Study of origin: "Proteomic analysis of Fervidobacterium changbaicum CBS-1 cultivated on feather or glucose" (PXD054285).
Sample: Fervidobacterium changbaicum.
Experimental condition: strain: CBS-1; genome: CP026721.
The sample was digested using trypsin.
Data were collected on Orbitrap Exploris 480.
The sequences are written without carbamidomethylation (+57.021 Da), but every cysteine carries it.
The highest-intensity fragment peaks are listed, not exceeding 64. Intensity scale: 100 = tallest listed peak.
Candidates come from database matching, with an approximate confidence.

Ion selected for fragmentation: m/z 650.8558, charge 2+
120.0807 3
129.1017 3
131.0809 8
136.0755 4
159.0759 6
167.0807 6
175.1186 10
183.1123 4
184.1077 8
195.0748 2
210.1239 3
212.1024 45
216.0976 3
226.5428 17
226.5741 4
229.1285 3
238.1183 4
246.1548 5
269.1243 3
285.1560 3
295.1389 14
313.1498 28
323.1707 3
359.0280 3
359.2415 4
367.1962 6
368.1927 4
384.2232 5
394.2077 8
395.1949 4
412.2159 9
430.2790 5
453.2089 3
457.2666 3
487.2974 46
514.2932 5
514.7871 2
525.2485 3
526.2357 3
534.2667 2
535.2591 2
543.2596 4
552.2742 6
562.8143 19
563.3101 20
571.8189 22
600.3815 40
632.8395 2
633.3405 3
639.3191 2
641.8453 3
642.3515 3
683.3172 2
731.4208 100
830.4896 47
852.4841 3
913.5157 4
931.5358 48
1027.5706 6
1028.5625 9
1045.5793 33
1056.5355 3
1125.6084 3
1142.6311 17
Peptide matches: {"GTPNTVMLGAIAR": 0.99}
Formula: C55H97N17O17S
Monoisotopic mass: 1299.6969 Da
Precursor mass error: +0.1 ppm
Share of listed intensity explained: 84%
Backbone bonds with an ion: 11 of 12
Order taken from the database: G1-T2
Annotated peaks:
m/z 131.0809: a2+
m/z 159.0759: b2+
m/z 175.1186: y1+
m/z 184.1077: int(PN-CO)
m/z 212.1024: int(PN)
m/z 216.0976: int(NT)
m/z 229.1285: y2-NH3+
m/z 238.1183: b3-H2O+
m/z 246.1548: y2+
m/z 295.1389: int(TPN-H2O)
m/z 313.1498: int(TPN)
m/z 359.2415: y3+
m/z 412.2159: int(PNTV)
m/z 430.2790: y4+
m/z 453.2089: b5-H2O+
m/z 457.2666: y9-H2O++
m/z 487.2974: y5+
m/z 514.2932: y10-H2O++
m/z 543.2596: int(PNTVM)
m/z 552.2742: b6-H2O+
m/z 562.8143: y11-H2O++
m/z 563.3101: y11-NH3++
m/z 571.8189: y11++
m/z 600.3815: y6+
m/z 641.8453: p-H2O++
m/z 642.3515: p-H2O++ isotope
m/z 683.3172: b7-H2O+
m/z 731.4208: y7+
m/z 830.4896: y8+
m/z 931.5358: y9+
m/z 1027.5706: y10-H2O+
m/z 1028.5625: y10-NH3+
m/z 1045.5793: y10+
m/z 1125.6084: y11-NH3+
m/z 1142.6311: y11+